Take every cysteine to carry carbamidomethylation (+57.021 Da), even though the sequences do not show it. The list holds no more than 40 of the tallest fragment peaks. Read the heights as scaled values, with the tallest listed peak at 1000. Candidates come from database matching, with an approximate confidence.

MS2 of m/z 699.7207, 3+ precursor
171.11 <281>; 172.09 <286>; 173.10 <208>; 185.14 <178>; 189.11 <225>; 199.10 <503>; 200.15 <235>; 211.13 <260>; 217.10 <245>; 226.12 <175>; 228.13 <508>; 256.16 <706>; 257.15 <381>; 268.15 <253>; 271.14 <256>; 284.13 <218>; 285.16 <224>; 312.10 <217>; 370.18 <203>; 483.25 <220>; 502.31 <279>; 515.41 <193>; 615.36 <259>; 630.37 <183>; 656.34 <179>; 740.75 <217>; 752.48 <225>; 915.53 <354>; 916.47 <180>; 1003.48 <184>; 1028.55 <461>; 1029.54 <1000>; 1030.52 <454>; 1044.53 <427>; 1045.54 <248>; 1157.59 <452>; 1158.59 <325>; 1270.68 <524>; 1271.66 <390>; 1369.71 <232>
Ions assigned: 189.11 = a2 | 199.10 = b2-H2O | 217.10 = b2 | 268.15 = y2 | 312.10 = b3-H2O | 370.18 = b4-NH3 | 483.25 = b5-H2O | 502.31 = y4 | 615.36 = y5 | 752.48 = y6 | 915.53 = y7 | 916.47 = y7 isotope | 1044.53 = y8 | 1045.54 = y8 isotope | 1157.59 = y9 | 1158.59 = y9 isotope | 1270.68 = y10 | 1271.66 = y10 isotope | 1369.71 = y11
Plausible peptides:
  ESIGNVQVLLEYHIAYLK[Label:13C(6)15N(2)] - almost certain, 99%
Mass error: +0.3 ppm; Matched intensity: 46%; Backbone bonds with an ion: 10 of 17; Protein match: RNA-binding protein FXR1 (FXR1, P51114); Position in protein: 342-359; Protein's organism: Homo sapiens

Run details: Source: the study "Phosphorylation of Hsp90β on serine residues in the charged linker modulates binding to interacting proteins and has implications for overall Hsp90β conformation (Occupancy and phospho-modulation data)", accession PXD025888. Organism(s): Homo sapiens. The instrument was Orbitrap Fusion. Low-resolution MS/MS; allow 0.5 m/z on fragment masses.